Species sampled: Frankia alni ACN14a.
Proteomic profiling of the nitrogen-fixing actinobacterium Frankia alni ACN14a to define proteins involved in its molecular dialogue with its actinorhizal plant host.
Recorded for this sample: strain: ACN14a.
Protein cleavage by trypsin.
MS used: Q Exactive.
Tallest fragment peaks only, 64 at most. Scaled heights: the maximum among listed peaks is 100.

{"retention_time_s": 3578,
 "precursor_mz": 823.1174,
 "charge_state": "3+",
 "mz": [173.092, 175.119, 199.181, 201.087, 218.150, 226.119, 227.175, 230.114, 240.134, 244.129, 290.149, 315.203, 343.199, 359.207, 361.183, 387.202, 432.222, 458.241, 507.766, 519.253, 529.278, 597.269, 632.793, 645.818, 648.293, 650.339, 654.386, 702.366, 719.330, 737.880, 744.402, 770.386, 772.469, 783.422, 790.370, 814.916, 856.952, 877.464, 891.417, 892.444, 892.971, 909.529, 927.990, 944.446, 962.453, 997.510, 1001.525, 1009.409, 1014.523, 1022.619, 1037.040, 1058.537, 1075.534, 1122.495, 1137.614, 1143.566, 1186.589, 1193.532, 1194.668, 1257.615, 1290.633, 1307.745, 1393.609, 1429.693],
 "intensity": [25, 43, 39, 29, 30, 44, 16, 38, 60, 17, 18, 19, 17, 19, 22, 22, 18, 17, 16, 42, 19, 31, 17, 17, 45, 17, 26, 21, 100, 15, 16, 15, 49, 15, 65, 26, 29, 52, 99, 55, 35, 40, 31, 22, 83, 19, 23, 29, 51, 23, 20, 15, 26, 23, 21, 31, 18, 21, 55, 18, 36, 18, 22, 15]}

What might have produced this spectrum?
* LLPAAFAAFEEIGDLHGQSLVLR, very strong, 99%

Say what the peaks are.
175.12	y1
772.47	y7
909.53	y8
1022.62	y9
1194.67	y11
1307.75	y12
783.42	y14++
856.95	y15++
927.99	y17++
1001.53	y18++
1037.04	y19++
227.18	b2
199.18	a2
240.13	int. PAA
290.15	int. AAF
387.20	int. PAAF
458.24	int. PAAFA
529.28	int. PAAFAA
Looks chimeric with: TAGLFSSDDDLAAELATAAESAGER [z=3] - b2 173.09, b3 230.11, b4 343.20, y3 361.18, y4 432.22, y5 519.25, y6 648.29, y7 719.33, y8 790.37, y9 891.42, y10 962.45, b10 1009.41, y11 1075.53, b11 1122.50, b12 1193.53, b14 1393.61